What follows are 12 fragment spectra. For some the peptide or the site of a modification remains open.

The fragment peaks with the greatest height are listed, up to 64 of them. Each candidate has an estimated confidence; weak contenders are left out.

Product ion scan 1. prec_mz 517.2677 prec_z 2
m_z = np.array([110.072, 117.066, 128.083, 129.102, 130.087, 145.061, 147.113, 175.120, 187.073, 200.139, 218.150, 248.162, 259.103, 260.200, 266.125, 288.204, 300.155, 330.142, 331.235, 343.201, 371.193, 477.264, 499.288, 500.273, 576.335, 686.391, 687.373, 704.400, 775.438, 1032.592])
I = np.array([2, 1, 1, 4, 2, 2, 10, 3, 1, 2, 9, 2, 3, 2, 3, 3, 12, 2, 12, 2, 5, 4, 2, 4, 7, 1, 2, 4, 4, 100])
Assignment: SGNAQVTQTK, 99%
Formula: C41H72N14O17 | Calculated mass: 1032.5200 Da | Source protein: ATP-dependent RNA helicase DDX1 (DDX1, Q92499) | Position in protein: 272-281 | Order taken from the database: S1-G2, T7-Q8
Fragment matches: y1 = 147.11 | y5 = 576.34 | y4 = 477.26 | y1-H2O = 129.10 | y6 = 704.40 | y7 = 775.44 | b3 = 259.10 | b4 = 330.14 | b2 = 145.06 | y2 = 248.16 | y1-NH3 = 130.09 | y6-NH3 = 687.37 | a2 = 117.07 | y6-H2O = 686.39

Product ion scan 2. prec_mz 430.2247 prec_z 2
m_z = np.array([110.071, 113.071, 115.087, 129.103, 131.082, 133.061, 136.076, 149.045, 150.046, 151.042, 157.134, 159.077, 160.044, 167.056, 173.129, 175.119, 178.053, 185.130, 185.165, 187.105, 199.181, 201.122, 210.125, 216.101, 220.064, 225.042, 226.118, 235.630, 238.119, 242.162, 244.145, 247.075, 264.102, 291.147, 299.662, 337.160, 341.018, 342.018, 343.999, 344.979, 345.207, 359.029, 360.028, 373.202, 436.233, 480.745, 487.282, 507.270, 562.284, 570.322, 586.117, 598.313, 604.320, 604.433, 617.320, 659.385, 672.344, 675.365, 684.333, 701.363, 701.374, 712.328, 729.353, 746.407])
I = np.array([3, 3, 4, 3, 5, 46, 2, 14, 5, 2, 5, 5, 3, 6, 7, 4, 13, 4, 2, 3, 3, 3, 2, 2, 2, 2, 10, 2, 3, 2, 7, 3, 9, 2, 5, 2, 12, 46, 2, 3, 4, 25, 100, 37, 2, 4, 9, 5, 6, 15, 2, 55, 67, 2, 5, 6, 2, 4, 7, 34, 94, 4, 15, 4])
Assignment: GTPPAFNR, 95%
Formula: C38H58N12O11 | Calculated mass: 858.4348 Da | Source protein: Non-POU domain-containing octamer-binding protein (NONO, Q15233) | Position in protein: 449-456 | Order taken from the database: G1-T2, F6-N7
Fragment matches: y6 = 701.37 | y5 = 604.32 | y4 = 507.27 | b2 = 159.08 | a2 = 131.08 | y1 = 175.12 | b3-H2O = 238.12 | y3 = 436.23

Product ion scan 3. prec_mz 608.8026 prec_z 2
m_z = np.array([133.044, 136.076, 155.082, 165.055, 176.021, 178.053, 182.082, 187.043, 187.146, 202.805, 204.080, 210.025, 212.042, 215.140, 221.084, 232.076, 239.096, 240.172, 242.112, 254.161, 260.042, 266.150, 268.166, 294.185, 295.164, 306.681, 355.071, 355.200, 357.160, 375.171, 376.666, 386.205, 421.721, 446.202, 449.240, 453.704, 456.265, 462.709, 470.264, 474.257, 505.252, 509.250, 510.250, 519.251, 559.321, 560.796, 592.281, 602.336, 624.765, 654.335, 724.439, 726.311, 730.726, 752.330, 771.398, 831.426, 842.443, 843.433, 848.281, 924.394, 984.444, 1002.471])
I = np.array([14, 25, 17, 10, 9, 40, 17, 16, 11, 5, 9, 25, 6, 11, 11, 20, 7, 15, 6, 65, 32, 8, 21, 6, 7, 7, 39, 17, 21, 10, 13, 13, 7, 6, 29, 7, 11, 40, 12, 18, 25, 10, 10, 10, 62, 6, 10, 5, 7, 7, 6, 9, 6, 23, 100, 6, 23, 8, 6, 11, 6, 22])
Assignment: LTC(cam)APDPSTVR, 60%
Fragment matches: y7 = 771.40 | y5 = 559.32 | y8 = 842.44 | y9 = 1002.47 | b3-H2O = 357.16 | immonium C(cam) = 133.04 | y7(2+) = 386.21 | b2 = 215.14 | a2 = 187.15 | b3 = 375.17 | y8(2+) = 421.72 | b4 = 446.20

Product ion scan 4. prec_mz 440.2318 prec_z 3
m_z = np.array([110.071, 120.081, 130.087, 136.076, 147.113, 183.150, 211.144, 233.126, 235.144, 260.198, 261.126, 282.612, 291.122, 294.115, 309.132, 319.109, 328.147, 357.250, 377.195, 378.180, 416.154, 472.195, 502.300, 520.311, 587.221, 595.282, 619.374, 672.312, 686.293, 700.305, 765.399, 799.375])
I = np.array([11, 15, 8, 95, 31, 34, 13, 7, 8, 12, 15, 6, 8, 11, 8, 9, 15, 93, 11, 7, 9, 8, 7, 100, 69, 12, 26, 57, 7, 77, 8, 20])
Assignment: GNHYDIVYPIK, 99%
Formula: C62H91N15O17 | Calculated mass: 1317.6717 Da | Source protein: OTU domain-containing protein 4 (OTUD4, Q01804) | Position in protein: 146-156 | Order taken from the database: G1-H3
Fragment matches: y4 = 520.31 | immonium Y = 136.08 | y3 = 357.25 | b6 = 700.31 | b5 = 587.22 | a6 = 672.31 | int(PI-CO) = 183.15 | y1 = 147.11 | y5 = 619.37 | b7 = 799.38 | int(YP) = 261.13 | int(PI) = 211.14 | y2 = 260.20 | immonium H = 110.07 | b5(2+) = 294.12 | int(HYD) = 416.15 | b3-H2O = 291.12 | b4 = 472.20 | b3 = 309.13 | y1-NH3 = 130.09 | y4-H2O = 502.30 | int(YP-CO) = 233.13

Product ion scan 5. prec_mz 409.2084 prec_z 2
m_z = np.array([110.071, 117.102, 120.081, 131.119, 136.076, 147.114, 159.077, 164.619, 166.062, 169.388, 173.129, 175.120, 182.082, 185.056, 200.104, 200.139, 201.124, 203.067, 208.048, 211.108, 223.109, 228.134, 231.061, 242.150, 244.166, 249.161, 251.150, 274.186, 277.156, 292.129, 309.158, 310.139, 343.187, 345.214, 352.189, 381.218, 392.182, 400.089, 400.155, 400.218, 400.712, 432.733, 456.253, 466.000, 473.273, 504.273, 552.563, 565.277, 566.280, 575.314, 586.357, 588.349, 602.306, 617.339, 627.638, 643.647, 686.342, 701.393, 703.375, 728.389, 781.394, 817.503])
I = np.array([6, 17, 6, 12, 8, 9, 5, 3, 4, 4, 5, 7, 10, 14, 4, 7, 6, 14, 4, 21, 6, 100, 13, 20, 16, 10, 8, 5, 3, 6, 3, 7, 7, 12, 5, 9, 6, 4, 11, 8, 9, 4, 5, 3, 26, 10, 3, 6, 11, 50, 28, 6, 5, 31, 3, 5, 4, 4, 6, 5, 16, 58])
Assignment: DDIQTPK selected as M+1, 99%
Formula: C34H57N9O14 | Calculated mass: 815.4025 Da | Source protein: Protein TASOR (TASOR, Q9UK61) | Position in protein: 329-335 | Order taken from the database: none
Fragment matches: y4-H2O(2+) = 228.13 | y5 = 586.36 | y4 = 473.27 | y2 = 244.17 | a2 = 203.07 | b2 = 231.06 | y3 = 345.21 | y1 = 147.11

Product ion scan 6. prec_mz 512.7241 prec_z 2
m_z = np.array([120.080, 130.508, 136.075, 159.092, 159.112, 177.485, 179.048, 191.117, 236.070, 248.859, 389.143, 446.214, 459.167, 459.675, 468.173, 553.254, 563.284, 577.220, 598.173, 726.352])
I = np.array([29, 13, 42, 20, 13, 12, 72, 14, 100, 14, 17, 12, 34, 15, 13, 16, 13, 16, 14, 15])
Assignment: FAENDVIGC(cam), 75%
Fragment matches: y2 = 236.07 | y1 = 179.05 | immonium F = 120.08 | b5 = 577.22 | a2 = 191.12

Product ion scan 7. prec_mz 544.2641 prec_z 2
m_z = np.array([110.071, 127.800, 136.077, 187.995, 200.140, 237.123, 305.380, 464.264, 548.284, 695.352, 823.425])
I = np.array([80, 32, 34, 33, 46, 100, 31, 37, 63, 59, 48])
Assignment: TYQFPEFR, 80%
Fragment matches: a2 = 237.12 | y4 = 548.28 | y5 = 695.35 | y6 = 823.43 | immonium Y = 136.08

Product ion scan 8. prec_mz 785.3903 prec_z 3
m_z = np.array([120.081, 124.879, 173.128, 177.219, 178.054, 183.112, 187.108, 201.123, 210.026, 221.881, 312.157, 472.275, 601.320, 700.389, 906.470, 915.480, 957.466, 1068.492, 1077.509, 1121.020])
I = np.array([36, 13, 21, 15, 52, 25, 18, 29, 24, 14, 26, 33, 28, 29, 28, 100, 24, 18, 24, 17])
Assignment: LSEIEEHLNC(cam)TISQVEPDIK, 90%
Formula: C100H164N26O37S | Calculated mass: 2353.1471 Da | Source protein: ATP-dependent RNA helicase DDX1 (DDX1, Q92499) | Position in protein: 659-678 | Order taken from the database: E3-I12, S13-Q14, P17-K20
Fragment matches: y8 = 915.48 | y4 = 472.28 | b2 = 201.12 | y6 = 700.39 | y5 = 601.32 | b3-H2O = 312.16 | b2-H2O = 183.11 | y18(2+) = 1077.51 | a2 = 173.13 | y19(2+) = 1121.02

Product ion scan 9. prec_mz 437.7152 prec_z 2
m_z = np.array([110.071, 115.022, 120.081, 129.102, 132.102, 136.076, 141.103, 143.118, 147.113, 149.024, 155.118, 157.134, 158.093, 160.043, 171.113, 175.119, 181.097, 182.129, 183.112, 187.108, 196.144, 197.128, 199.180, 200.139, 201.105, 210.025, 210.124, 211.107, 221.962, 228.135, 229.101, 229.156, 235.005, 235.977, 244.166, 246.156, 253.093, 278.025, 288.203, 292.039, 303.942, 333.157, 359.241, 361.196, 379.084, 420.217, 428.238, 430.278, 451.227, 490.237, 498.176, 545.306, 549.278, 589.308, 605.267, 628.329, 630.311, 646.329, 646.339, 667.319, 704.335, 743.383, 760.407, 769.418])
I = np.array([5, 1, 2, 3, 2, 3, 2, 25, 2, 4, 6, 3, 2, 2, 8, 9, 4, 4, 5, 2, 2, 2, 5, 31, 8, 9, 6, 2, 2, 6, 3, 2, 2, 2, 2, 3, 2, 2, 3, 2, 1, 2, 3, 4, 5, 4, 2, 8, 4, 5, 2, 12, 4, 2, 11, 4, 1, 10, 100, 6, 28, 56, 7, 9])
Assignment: MPPTSWR, 95%
Formula: C39H59N11O10S | Calculated mass: 873.4167 Da | Source protein: ATP-dependent RNA helicase DHX30 (DHX30, Q7L2E3) | Position in protein: 160-166 | Order taken from the database: T4-S5
Fragment matches: y6 = 743.38 | y5 = 646.33 | y1 = 175.12 | a2 = 201.11 | y4 = 549.28 | y2 = 361.20 | b2 = 229.10 | y1-NH3 = 158.09

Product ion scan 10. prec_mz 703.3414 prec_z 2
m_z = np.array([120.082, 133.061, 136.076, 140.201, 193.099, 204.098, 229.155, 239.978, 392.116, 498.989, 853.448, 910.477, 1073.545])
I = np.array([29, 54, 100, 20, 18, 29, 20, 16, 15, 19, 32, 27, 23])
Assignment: FPPLGGGGGIGYEAN, 85%
Formula: C64H92N16O20 | Calculated mass: 1404.6674 Da | Source protein: Splicing factor, proline- and glutamine-rich (SFPQ, P23246) | Position in protein: 631-645 | Order taken from the database: F1-I10
Fragment matches: immonium Y = 136.08 | y1 = 133.06 | b10 = 853.45 | y2 = 204.10 | immonium F = 120.08 | b11 = 910.48 | b12 = 1073.55

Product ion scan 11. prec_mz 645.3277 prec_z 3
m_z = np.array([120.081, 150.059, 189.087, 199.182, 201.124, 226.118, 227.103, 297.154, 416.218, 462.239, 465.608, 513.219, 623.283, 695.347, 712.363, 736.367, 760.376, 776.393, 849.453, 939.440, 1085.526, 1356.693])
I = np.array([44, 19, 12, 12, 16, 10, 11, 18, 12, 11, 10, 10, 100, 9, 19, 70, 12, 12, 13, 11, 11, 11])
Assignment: STLNPQAPEFILGC(cam)TASK, 90%
Formula: C84H136N22O28S | Calculated mass: 1932.9615 Da | Source protein: Ubiquitin carboxyl-terminal hydrolase 10 (USP10, Q14694) | Position in protein: 81-98 | Order taken from the database: S1-T2, L3-N4, P5-A7, P8-F10, G13-K18
Fragment matches: y6 = 623.28 | y7 = 736.37 | immonium F = 120.08 | b7 = 712.36 | int(PQA) = 297.15 | y8 = 849.45 | b2 = 189.09 | b4 = 416.22 | int(PE) = 227.10 | b10 = 1085.53 | int(PQ) = 226.12

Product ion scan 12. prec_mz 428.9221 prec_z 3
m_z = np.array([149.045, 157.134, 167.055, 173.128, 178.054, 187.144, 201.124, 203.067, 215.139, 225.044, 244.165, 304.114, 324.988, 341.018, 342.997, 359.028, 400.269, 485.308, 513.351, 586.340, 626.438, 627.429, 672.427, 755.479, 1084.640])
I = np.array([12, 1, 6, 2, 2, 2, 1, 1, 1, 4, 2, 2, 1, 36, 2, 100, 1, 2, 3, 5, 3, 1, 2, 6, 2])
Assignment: ISDTLELLRPK, 90%
Formula: C57H101N15O18 | Calculated mass: 1283.7449 Da | Source protein: Regulator of nonsense transcripts 2 (UPF2, Q9HAU5) | Position in protein: 976-986 | Order taken from the database: T4-L5, P10-K11
Fragment matches: y6 = 755.48 | y10(2+) = 586.34 | y4 = 513.35 | y5 = 626.44 | y8(2+) = 485.31 | y9 = 1084.64 | y2 = 244.17 | a2 = 173.13 | y3 = 400.27 | b2 = 201.12

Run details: Species of origin: Homo sapiens. The protein sample was treated with trypsin for digestion. For these measurements the instrument was LTQ Orbitrap Elite. Peaks come from MaxQuant's processed lists, in which most multiply charged fragments are given as 1+.